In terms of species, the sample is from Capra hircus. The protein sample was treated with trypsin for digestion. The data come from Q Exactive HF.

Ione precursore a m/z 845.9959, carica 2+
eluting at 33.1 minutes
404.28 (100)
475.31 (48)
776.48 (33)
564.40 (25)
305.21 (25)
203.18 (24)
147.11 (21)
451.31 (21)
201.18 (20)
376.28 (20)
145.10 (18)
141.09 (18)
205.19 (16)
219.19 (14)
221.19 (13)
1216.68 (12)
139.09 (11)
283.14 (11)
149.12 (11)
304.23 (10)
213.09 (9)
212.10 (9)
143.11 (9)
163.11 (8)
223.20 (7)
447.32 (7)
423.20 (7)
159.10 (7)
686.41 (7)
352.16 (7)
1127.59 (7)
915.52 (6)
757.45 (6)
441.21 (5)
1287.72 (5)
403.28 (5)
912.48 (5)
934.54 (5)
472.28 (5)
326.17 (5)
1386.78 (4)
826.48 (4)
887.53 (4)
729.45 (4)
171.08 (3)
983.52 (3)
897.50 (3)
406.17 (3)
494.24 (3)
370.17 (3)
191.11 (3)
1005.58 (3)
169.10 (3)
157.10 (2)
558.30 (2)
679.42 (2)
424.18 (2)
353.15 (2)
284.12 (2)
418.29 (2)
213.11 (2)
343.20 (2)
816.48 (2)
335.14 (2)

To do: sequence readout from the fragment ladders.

Taking the precursor at m/z 845.9959 with its charge of 2+, we get a neutral mass of 1689.977 Da.

Beginning at water plus a proton (19.018), read the y ions from the C-terminus:
y1 451.31: +432.29 = K(+304.21)
y2 564.40: +113.09 = L/I
y3 679.42: +115.02 = D
y4 776.48: +97.06 = P
y6 934.54: +158.06 = a mass that would fit A + S, or G + T
y7 1005.58: +71.04 = A
y9 1216.68: +211.10 = a mass that would fit N + P
y10 1287.72: +71.04 = A
Last y ion to MH+: 403.26 = V with the terminal +304.21

b series (read from the N-terminus; start 1.007, a proton):
b1 404.28: +403.27 = V with the terminal +304.21
b2 475.31: +71.03 = A
b4 686.41: +211.10 = a mass that would fit N + P
b5 757.45: +71.04 = A
b7 915.52: +158.07 = a mass that would fit A + S, or G + T
b9 1127.59: +212.07 = a mass that would fit D + P
From the final b ion to the full peptide (MH+, water subtracted): 545.38 = a mass that would fit K(+304.21) + L/I

Together the steps give (itraq8)-VA{211.10}A{158.07}PDLK(itraq8), with each open stretch written as its mass. I and L are not distinguished.

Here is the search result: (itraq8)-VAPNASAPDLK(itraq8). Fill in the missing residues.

The gap of 211.10 is PN, calculated 211.096.
The gap of 158.07 is SA, calculated 158.069.
Its calculated mass is 1689.987 Da, and the precursor gives 1689.977.

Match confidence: confident, 99%
Assignments: 169.10: internal-AP; 212.10: internal-PN; 283.14: internal-APN; 284.12: internal-APD; 305.21: intact tag; 370.17: internal-PNAS; 376.28: a(1); 404.28: b(1); 441.21: internal-PNASA; 447.32: a(2); 451.31: y(1); 475.31: b(2); 564.40: y(2); 679.42: y(3); 686.41: b(4); 729.45: a(5); 757.45: b(5); 776.48: y(4); 826.48: b(6)-H2O; 897.50: b(7)-H2O; 915.52: b(7); 934.54: y(6); 1005.58: y(7); 1127.59: b(9); 1216.68: y(9); 1287.72: y(10)